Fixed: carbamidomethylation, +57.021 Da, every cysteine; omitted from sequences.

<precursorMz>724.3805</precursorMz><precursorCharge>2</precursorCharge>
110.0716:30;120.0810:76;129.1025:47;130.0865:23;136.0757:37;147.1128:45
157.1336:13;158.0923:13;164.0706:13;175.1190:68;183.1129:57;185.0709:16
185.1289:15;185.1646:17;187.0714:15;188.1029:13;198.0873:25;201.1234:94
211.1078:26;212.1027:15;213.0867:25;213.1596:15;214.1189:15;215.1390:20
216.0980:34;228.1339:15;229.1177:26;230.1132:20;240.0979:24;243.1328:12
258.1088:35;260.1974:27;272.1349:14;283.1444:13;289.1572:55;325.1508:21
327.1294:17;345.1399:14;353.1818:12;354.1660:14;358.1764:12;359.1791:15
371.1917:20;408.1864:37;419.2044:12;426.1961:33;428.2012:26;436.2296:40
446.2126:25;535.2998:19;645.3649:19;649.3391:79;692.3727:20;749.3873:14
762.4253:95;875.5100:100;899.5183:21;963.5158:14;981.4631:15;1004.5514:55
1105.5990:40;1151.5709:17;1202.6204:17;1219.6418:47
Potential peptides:
1. EVNTELLNVFNR	near certain, 99%
Modifications: none; Calculated mass: 1446.7467 Da; Precursor error: -0.2 ppm; Intensity explained: 55%; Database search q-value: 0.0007
Marked peaks:
120.0810,immonium F
158.0923,y1-17
175.1190,y1
188.1029,internal NT-28
198.0873,internal NT-18
201.1234,a2
211.1078,b2-18
214.1189,internal VN
215.1390,internal EL-28
216.0980,internal NT
228.1339,internal LN
229.1177,b2
243.1328,internal EL
272.1349,y2-17
325.1508,b3-18
327.1294,internal NTE-18
345.1399,internal NTE
419.2044,y3-17
426.1961,b4-18
436.2296,y3
535.2998,y4
649.3391,y5
762.4253,y6
875.5100,y7
1004.5514,y8
1105.5990,y9
1202.6204,y10-17
1219.6418,y10

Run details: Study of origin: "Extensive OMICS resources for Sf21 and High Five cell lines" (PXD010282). The study's record names Spodoptera frugiperda and Trichoplusia ni. Experimental condition: strain: Sf21; material: cells; extract: tryptic peptides, high pH reversed-phase prefractionated; method: MaxQuant Andromeda peak list, HCD FTMS. The proteins were cleaved with trypsin. The software merged each recognised isotope cluster into one peak at charge 1.